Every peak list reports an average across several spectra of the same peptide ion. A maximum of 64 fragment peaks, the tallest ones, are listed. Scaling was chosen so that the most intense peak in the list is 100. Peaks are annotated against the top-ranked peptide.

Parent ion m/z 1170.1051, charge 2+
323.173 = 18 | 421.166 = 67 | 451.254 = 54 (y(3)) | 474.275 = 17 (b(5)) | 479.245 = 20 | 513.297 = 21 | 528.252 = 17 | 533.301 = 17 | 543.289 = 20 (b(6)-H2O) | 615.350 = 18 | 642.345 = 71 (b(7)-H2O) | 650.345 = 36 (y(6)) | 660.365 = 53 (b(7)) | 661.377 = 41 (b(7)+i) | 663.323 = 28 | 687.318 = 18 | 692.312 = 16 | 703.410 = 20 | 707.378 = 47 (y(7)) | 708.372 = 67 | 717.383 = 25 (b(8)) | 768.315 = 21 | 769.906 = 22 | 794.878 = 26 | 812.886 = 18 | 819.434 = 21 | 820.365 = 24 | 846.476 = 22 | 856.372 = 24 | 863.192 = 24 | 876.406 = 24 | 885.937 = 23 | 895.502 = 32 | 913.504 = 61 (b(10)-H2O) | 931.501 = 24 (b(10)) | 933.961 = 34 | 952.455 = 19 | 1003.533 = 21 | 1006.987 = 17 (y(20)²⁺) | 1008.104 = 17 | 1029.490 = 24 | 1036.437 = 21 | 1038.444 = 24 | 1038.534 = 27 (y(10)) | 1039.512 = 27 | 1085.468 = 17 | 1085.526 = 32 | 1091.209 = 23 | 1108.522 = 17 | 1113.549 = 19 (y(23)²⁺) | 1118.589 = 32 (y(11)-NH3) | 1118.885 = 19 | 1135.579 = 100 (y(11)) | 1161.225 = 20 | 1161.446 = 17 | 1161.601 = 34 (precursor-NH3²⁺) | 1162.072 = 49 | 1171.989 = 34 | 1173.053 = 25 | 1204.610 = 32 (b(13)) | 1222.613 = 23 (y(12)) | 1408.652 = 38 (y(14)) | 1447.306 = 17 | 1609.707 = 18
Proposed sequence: IGGVFSVGTIADSPPAYGGAAYLR - near certain, 99%
PTMs: none
Molecular formula: C107H163N27O32
Calculated mass: 2338.1957 Da
Residues whose order the peaks leave open: G2-V4, S6-V7, T9-I10, A11-D12, P15-Y17, G19-A21, Y22-R24

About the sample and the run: The sample was taken from Zea mays. Fragmentation was done with CID.